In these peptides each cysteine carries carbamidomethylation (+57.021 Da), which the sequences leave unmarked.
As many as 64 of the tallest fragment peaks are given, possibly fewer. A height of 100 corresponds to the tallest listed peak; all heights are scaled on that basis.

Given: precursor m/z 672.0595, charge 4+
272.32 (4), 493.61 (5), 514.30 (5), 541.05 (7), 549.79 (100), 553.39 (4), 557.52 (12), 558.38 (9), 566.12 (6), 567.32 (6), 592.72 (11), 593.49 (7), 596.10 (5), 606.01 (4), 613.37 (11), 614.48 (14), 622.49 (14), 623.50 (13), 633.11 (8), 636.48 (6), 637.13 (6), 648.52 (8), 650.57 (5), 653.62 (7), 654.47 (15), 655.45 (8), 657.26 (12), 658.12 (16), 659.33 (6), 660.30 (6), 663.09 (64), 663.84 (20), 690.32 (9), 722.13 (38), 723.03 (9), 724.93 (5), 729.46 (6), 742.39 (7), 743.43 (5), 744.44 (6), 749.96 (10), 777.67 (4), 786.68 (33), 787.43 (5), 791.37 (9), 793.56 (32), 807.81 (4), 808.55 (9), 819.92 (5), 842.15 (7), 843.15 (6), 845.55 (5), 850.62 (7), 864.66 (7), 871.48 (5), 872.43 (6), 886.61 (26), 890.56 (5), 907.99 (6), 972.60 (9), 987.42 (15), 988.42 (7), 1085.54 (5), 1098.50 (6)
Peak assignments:
y11++: 592.72
y12++ +E: 657.26
y13++ +E: 722.13
y15++ +QE: 850.62
y16++ +D: 907.99
y17++ +E: 972.60
b4: 514.30
b5 +V: 613.37
b6 +E: 742.39
b7 +E: 871.48
b10++ +DQE: 622.49
y10++ or b9++: 557.52
y14++ or b13++: 786.68
Assignment: KQQEVEEDQEEEAEEVDGVPGRR
Confidence: fairly confident, 90%
Next best: none in contention
Modified residues: none | Calculated mass: 2684.2162 Da | Error: -2.7 ppm | Bond coverage: 8 of 22 | Order not fixed by the main ion series: K1-E4, Q9-E10, A13-R23

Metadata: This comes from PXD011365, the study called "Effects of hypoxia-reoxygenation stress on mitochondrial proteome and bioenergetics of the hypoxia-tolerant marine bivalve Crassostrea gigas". Derived from Magallana gigas. The sample: material: gill mitochondria; extract: phosphoprotein-enriched mitochondrial proteins. Digestion protease: trypsin. Expect fragment mass errors of up to 0.5 m/z.